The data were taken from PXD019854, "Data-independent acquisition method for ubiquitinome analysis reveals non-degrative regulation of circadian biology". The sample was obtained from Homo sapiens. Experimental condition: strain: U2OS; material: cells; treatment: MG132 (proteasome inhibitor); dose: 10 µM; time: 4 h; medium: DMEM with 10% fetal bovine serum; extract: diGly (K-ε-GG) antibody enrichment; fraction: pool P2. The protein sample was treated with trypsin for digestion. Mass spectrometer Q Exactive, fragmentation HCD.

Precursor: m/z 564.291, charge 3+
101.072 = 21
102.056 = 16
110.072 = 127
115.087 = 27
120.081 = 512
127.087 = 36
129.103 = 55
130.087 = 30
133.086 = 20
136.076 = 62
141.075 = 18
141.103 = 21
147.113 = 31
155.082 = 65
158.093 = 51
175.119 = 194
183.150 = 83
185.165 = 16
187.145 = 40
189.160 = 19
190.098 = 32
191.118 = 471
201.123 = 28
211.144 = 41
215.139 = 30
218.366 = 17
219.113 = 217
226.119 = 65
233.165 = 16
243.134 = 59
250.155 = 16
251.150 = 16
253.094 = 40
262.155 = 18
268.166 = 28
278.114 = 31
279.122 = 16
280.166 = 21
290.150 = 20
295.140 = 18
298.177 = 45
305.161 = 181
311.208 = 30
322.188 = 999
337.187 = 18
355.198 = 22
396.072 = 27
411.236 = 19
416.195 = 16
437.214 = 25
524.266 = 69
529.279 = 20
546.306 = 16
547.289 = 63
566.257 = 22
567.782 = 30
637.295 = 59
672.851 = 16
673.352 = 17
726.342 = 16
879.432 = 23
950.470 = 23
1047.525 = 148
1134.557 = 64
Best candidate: AFAGPLSPAK[GG]AEDFR
ID confidence: high
Modifications: a diglycine remnant of ubiquitin on K10; Monoisotopic mass: 1689.8475 Da; Cleavages seen: 12 of 14; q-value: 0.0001; Protein match: Ankyrin repeat and LEM domain-containing protein 2 (ANKLE2, Q86XL3); Position in protein: 522-536; Protein's organism: Homo sapiens; Order taken from the database: A1-F2, P5-L6
Annotated peaks: E immonium (102.056); F immonium (120.081); internal GP-CO (127.087); internal GP (155.082); y(1)-NH3 (158.093); y(1) (175.119); internal PL-CO (183.150); a(2) (191.118); internal LS (201.123); internal PL (211.144); b(2) (219.113); internal AGP (226.119); a(3) (262.155); internal GPL (268.166); internal PLS-H2O (280.166); b(3) (290.150); internal PLS (298.177); y(2)-NH3 (305.161); y(2) (322.188); internal GPLS (355.198); internal PAK[GG] (411.236); y(3) (437.214); y(8)²⁺ (524.266); y(4) (566.257); y(9)²⁺ (567.782); y(5) (637.295); y(11)²⁺ (672.851); y(11)²⁺ isotope (673.352); internal PAK[GG]AED (726.342); y(6) (879.432); y(7) (950.470); y(8) (1047.525); y(9) (1134.557)